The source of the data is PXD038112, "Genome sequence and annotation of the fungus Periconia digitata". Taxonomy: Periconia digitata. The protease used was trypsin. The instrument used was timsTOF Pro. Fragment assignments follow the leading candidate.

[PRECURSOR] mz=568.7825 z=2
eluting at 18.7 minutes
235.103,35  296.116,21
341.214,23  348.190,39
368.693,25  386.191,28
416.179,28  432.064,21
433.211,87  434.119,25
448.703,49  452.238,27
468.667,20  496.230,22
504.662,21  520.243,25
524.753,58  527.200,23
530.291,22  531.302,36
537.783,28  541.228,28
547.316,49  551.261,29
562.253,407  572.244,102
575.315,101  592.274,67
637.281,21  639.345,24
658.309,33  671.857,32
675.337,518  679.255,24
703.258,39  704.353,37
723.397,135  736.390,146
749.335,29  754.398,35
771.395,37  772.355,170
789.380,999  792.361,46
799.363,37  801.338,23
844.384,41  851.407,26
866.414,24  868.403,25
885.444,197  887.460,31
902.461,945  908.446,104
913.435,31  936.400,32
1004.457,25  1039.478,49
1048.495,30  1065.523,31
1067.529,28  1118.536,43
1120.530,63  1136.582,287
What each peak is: 433.211 (y(4)), 562.253 (y(5)), 675.337 (y(6)), 789.380 (y(7)), 902.461 (y(8)), 1065.523 (y(9)), 235.103 (b(2)), 348.190 (b(3)), 575.315 (b(5)), 704.353 (b(6)), 658.309 (y(6)-NH3), 772.355 (y(7)-NH3), 386.191 (y(7)-H2O(2+)), 1048.495 (y(9)-NH3), 524.753 (y(9)-NH3(2+)), 547.316 (a(5)), 341.214 (int(LNL))
Shortlist:
1. AYLNLENSGR, probability 0.99
Modifications: none
Molecular formula: C48H77N15O17
Calculated mass: 1135.5622 Da
Error: -10.3 ppm
Explained intensity: 61%
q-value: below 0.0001
Residues the ladder does not order: N7-R10